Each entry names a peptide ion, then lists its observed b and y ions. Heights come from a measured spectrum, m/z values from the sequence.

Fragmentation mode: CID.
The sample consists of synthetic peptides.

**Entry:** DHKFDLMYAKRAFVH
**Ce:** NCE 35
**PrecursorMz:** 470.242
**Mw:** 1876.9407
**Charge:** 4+
#m/z,Intensity,assignment
156.077,10,y1
191.098,1,b3++
210.455,1,y5+++
215.099,1,b5+++
237.129,1,y4++
252.794,11,b6+++
253.093,11,b2
253.154,11,y6+++
255.145,2,y2
264.632,2,b4++
296.474,1,b7+++
315.180,1,y5++
322.145,12,b5++
331.187,12,y8+++
350.829,1,b8+++
374.508,1,b9+++
374.867,11,y9+++
378.687,6,b6++
379.227,8,y6++
381.188,2,b3
402.214,1,y3
412.562,40,y10+++
414.746,15,y7++
417.206,1,b10+++
444.208,7,b7++
450.904,14,y11+++
469.240,1,b11+++
473.251,2,y4
496.277,100,y8++
499.927,6,y12+++
525.739,2,b8++
528.257,7,b4
542.626,15,y13+++
561.258,1,b9++
561.797,37,y9++
574.964,5,b14+++
588.312,3,y14+++
618.340,22,y10++
625.305,8,b10++
629.352,1,y5
643.283,10,b5
675.853,6,y11++
703.356,1,b11++
749.387,5,y12++
756.367,5,b6
757.447,3,y6
812.409,1,b13++
828.484,1,y7
887.408,2,b7
991.547,1,y8
1050.471,1,b8
1121.508,1,b9
1122.588,1,y9

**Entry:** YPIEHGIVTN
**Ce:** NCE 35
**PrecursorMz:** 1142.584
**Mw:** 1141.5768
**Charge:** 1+
#m/z,Intensity,assignment
374.207,1,b3
446.261,1,y4
503.250,2,b4
503.282,2,y5
640.309,34,b5
640.341,34,y6
697.330,11,b6
769.384,10,y7
810.414,63,b7
882.468,6,y8
909.483,100,b8
979.521,5,y9
1010.531,37,b9

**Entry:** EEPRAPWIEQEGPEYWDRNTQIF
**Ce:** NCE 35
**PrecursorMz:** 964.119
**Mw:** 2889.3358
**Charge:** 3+
#m/z,Intensity,assignment
279.170,3,y2
292.145,1,b5++
356.145,1,b3
407.229,3,y3
433.711,1,b7++
447.227,2,y7++
490.253,1,b8++
508.277,1,y4
512.246,3,b4
540.267,4,y8++
583.283,6,b5
618.804,3,b10++
622.320,3,y5
680.336,5,b6
683.325,7,b11++
711.836,8,b12++
734.846,9,y11++
760.362,2,b13++
763.357,12,y12++
778.421,8,y6
824.884,16,b14++
827.878,9,y13++
866.416,14,b7
893.448,39,y7
906.415,33,b15++
956.429,6,y15++
979.500,13,b8
999.455,28,b16++
1012.971,6,y16++
1056.969,10,b17++
1079.527,23,y8
1108.542,7,b9
1154.537,7,y18++
1190.056,6,y19++
1192.041,11,b19++
1236.601,7,b10
1242.564,28,b20++
1242.590,28,y9
1268.106,2,y20++
1306.594,100,b21++
1316.633,13,y21++
1363.136,9,b22++
1365.643,13,b11
1371.633,1,y10
1422.665,8,b12
1468.686,7,y11
1519.718,1,b13
1525.707,8,y12
1648.760,2,b14
1654.750,2,y13
1911.851,1,y15